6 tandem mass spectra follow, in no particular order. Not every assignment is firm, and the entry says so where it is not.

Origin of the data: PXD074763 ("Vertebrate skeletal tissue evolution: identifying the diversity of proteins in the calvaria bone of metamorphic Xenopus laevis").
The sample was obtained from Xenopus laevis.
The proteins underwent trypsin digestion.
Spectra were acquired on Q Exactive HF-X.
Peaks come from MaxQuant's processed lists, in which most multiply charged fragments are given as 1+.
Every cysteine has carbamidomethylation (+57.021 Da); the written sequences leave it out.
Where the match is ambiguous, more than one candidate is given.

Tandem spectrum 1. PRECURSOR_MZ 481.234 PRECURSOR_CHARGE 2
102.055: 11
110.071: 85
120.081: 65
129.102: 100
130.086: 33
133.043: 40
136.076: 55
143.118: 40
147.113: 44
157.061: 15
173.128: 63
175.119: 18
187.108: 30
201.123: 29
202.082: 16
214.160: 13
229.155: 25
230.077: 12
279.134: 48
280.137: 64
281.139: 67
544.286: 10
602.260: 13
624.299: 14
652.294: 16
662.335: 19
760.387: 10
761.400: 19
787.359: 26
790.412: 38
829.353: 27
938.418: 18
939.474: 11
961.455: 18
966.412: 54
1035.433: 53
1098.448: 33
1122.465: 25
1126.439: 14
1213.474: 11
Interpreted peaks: y1-18 (129.102), y1-17 (130.086), imm(Y) (136.076), y1 (147.113), b2 (202.082), a6 (624.299), b6 (652.294), y6 (760.387), prec (961.455)
First choice: SNLDSLYK + a sodium ion in place of a proton (+21.982 Da) (site open) (prob. 40%); or anything else (prob. 60%)

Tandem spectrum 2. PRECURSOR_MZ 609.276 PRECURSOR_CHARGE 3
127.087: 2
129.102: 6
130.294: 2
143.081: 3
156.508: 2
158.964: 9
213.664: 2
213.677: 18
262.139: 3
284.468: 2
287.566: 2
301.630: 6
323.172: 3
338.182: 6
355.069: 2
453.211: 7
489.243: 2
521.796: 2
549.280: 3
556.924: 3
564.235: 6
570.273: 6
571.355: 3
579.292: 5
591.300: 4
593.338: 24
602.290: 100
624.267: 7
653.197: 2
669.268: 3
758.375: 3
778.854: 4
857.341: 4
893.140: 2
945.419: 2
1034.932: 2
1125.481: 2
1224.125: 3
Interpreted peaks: a2 (127.087), y5 (489.243), y12^2 (570.273), y6 (602.290), b8-18 (669.268), y8 (758.375), b10 (857.341), b13 (1125.481)
First choice: GPSGPM(ox)GSP(ox)GPNGVP(ox)GEAGR (prob. 20%); or GPSGP(ox)MGSP(ox)GPNGVP(ox)GEAGR (prob. 5%); or GP(ox)SGPMGSP(ox)GPNGVP(ox)GEAGR (prob. 5%); or anything else (prob. 70%)

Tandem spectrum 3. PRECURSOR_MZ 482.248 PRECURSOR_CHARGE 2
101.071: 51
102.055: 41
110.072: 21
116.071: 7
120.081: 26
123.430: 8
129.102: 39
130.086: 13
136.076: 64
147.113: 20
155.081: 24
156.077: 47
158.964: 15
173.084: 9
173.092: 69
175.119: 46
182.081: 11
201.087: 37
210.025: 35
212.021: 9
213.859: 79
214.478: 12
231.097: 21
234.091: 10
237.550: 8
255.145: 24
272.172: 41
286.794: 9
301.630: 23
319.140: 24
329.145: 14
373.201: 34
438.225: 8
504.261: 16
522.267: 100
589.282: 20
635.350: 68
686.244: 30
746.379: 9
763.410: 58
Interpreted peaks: imm(Q) (101.071), imm(E) (102.055), imm(Y) (136.076), a2 (173.092), y1 (175.119), b2 (201.087), y2-17 (255.145), y2 (272.172), b3 (329.145), y6-18^2 (373.201), y4-18 (504.261), y4 (522.267), y5 (635.350), y6-17 (746.379), y6 (763.410)
First choice: AEQLSYPR (prob. 99%)
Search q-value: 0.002; Protein: Uncharacterized protein LOC108706759 (scppa2.S, A0A1L8HMF1); Organism: Xenopus laevis

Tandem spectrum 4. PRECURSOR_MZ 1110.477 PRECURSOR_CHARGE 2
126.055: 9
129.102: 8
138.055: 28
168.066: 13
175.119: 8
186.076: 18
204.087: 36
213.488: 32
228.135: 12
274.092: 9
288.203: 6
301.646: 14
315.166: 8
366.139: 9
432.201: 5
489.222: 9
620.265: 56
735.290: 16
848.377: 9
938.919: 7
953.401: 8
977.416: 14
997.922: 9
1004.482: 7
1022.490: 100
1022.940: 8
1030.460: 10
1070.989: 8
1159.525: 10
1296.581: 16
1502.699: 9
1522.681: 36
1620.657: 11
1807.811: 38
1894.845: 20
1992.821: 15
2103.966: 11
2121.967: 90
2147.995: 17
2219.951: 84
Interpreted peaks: y1 (175.119), b2 (228.135), b3 (315.166), y3 (432.201), y4 (489.222), y5 (620.265), y6 (735.290), y7 (848.377), y16^2 (953.401), y8 (977.416), y10-98 (1159.525), y11-98 (1296.581), b14-98 (1502.699), y13-98 (1522.681), y13 (1620.657), y16-98 (1807.811), y17-98 (1894.845), y17 (1992.821), prec (2219.951)
First choice: VQSPSTPEHS(ph)IEIDMGPCR (prob. 98%)
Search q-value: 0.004; Protein: Insulin-like growth factor-binding protein 5 (igfbp5, Q90WV8); Organism: Xenopus laevis

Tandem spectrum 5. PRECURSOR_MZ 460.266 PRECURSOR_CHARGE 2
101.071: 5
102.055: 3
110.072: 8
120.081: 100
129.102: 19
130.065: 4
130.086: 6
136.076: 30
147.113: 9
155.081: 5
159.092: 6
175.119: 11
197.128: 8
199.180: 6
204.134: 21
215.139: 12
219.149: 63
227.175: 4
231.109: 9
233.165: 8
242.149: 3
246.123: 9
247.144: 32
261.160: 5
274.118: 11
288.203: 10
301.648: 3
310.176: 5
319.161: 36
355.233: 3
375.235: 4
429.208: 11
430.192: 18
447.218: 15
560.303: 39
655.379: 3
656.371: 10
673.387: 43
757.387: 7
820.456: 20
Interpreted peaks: imm(Q) (101.071), imm(F) (120.081), y1-18 (129.102), y1-17 (130.086), y1 (147.113), int(IL-28) (199.180), y2 (204.134), a2 (219.149), int(IL) (227.175), int(FI-28) (233.165), int(LQ) (242.149), b2 (247.144), int(FI) (261.160), y3 (319.161), int(ILQ) (355.233), y4-18 (429.208), y4-17 (430.192), y4 (447.218), y5 (560.303), y6 (673.387), y7 (820.456)
First choice: VFILQN(deam)GK (prob. 99%)
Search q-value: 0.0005

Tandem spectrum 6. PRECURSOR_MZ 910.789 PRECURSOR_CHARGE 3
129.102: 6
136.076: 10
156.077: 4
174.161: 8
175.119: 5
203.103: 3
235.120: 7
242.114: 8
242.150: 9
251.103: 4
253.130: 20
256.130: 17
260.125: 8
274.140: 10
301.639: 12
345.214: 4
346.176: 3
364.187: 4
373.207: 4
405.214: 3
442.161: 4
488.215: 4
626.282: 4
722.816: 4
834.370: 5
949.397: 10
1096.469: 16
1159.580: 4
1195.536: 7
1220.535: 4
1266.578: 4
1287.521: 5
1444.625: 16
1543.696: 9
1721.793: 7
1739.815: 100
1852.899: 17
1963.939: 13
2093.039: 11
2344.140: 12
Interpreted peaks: imm(Y) (136.076), y1 (175.119), int(IQ) (242.150), int(SY) (251.103), b3-18 (256.130), b3 (274.140), int(LSY-18) (346.176), int(LSY) (364.187), int(YIQ) (405.214), y12^2 (722.816), y10 (1220.535), y12 (1444.625), y13 (1543.696), y15-18 (1721.793), y15 (1739.815), y16 (1852.899), y17-17 (1963.939), y20 (2344.140)
First choice: SSVLSYIQIPVVSHNQCAETLNDR (prob. 90%)
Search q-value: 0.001